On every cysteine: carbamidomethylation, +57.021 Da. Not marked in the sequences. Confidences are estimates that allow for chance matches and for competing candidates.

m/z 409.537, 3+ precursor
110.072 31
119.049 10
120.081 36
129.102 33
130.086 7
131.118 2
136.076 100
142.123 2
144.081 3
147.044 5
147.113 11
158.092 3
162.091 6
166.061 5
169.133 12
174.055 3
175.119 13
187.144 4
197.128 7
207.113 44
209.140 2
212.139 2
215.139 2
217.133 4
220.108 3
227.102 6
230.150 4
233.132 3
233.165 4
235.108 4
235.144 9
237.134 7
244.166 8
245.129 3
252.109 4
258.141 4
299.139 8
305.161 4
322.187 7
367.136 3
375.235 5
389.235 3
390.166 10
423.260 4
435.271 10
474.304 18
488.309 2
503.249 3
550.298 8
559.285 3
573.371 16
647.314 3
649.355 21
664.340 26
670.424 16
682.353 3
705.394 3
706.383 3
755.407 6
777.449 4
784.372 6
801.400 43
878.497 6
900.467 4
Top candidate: YYVHNDIFR 0.99
Modifications: none
Molecular formula: C58H79N15O15
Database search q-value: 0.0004
Neutral mass: 1225.589 Da
Annotated peaks: 110.072 [immonium H]; 120.081 [immonium F]; 136.076 [immonium Y]; 158.092 [y1-17]; 175.119 [y1]; 209.140 [internal VH-28]; 237.134 [internal VH]; 252.109 [internal HN]; 299.139 [a2]; 305.161 [y2-17]; 322.187 [y2]; 367.136 [internal HND]; 435.271 [y3]; 550.298 [y4]; 647.314 [y5-17]; 664.340 [y5]; 784.372 [y6-17]; 801.400 [y6]; 900.467 [y7]

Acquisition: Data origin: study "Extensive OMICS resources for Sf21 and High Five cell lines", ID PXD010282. The study's record names Spodoptera frugiperda and Trichoplusia ni. The sample: strain: Sf21; material: cells; extract: tryptic peptides, high pH reversed-phase prefractionated; method: MaxQuant Andromeda peak list, HCD FTMS. The digest was prepared with trypsin. Multiply charged fragments may be listed at their singly charged m/z, since the data were charge-deconvoluted.